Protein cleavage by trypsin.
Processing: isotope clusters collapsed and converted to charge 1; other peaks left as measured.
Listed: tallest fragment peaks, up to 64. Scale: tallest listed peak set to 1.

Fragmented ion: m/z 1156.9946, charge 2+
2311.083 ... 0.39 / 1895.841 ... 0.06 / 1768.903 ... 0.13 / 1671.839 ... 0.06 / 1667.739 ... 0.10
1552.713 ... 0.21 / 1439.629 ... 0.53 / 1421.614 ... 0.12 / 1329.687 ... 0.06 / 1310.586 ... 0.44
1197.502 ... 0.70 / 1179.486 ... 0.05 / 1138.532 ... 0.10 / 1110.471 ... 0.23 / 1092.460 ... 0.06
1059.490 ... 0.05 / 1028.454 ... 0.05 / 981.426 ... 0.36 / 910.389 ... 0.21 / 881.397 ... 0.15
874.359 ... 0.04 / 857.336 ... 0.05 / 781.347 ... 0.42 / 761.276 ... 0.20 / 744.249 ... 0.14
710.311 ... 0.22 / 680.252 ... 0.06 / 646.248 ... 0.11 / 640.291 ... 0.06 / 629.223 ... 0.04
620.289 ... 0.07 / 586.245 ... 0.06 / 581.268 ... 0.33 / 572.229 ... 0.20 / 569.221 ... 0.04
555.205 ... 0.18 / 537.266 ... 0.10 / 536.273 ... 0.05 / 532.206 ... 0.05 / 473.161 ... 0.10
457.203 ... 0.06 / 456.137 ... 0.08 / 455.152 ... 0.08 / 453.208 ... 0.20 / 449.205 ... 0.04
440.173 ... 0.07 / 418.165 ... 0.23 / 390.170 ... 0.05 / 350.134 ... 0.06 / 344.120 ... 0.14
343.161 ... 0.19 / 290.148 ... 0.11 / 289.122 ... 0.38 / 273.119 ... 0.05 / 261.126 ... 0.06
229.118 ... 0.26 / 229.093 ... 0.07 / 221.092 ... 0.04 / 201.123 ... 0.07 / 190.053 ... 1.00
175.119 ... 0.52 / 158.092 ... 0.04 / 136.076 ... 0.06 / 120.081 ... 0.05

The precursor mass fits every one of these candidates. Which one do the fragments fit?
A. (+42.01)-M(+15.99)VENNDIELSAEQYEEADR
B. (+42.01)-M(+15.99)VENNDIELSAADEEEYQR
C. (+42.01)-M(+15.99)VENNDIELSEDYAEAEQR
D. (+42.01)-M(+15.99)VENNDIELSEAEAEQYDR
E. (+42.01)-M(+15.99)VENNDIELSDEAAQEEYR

Answer D: (+42.01)-M(+15.99)VENNDIELSEAEAEQYDR.

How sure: 99%
Fragment assignments:
imm. Y	136.076
y1-NH3+	158.092
y1+	175.119
b1+	190.053
internal-LS	201.123
internal-NN	229.093
internal-VE	229.118
a2+	261.126
y2-NH3+	273.119
b2+	289.122
y2+	290.148
internal-VEN	343.161
internal-NND	344.120
a3+	390.170
b3+	418.165
y3+	453.208
internal-VENN	457.203
internal-ENND	473.161
b4+	532.206
y4+	581.268
b5-NH3+	629.223
b5+	646.248
y5+	710.311
b6-NH3+	744.249
b6+	761.276
y6+	781.347
b7-NH3+	857.336
b7+	874.359
y7+	910.389
y8+	981.426
y9-H2O+	1092.460
y9+	1110.471
y10-H2O+	1179.486
y10+	1197.502
y11+	1310.586
y12-H2O+	1421.614
y12+	1439.629
y13+	1552.713
y14+	1667.739
y16+	1895.841